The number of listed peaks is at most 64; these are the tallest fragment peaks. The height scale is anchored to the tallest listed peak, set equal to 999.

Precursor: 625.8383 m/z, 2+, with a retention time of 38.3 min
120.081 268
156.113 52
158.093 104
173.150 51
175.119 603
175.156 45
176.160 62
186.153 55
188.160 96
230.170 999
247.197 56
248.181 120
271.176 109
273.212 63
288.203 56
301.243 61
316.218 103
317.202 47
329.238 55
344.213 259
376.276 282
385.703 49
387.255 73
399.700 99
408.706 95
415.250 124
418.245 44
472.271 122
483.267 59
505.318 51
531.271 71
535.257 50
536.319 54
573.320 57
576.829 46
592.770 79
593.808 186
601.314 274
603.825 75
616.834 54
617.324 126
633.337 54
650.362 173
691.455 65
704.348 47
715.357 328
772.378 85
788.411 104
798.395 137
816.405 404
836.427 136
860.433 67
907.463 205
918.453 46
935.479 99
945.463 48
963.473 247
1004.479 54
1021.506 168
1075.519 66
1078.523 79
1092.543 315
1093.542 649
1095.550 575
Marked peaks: [(175.119, "y1 +R"), (288.203, "y2 +L"), (536.319, "y4 +TF"), (650.362, "y5 +N"), (836.427, "y7 +GE"), (907.463, "y8 +A"), (344.213, "b1 +[TMT6plex]-N"), (415.250, "b2 +A"), (472.271, "b3 +G"), (601.314, "b4 +E"), (715.357, "b5 +N"), (816.405, "b6 +T"), (963.473, "b7 +F"), (158.093, "y1-NH3"), (271.176, "y2-NH3"), (418.245, "y3-NH3"), (633.337, "y5-NH3"), (798.395, "b6-H2O"), (945.463, "b7-H2O"), (316.218, "a1"), (387.255, "a2"), (573.320, "a4"), (788.411, "a6"), (935.479, "a7"), (616.834, "p-H2O++"), (617.324, "p-NH3++"), (120.081, "F immonium"), (230.170, "intact tag")]
Leading candidate: [TMT6plex]-NAGENTFLR
Probability correct: 0.99
PTMs: a TMT 6/10/11-plex tag on the N-terminus | Share of listed intensity explained: 57% | Order not shown by the fragments: none

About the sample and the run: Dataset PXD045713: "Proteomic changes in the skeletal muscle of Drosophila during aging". The sample was obtained from Drosophila melanogaster. Experimental condition: run type: fraction series; strain: w1118; material: thorax (skeletal muscle), male; mixed conditions: age 1 week and 8 weeks; fraction: 13. Proteolysis: trypsin. Recorded with HCD fragmentation (instrument: Orbitrap Fusion).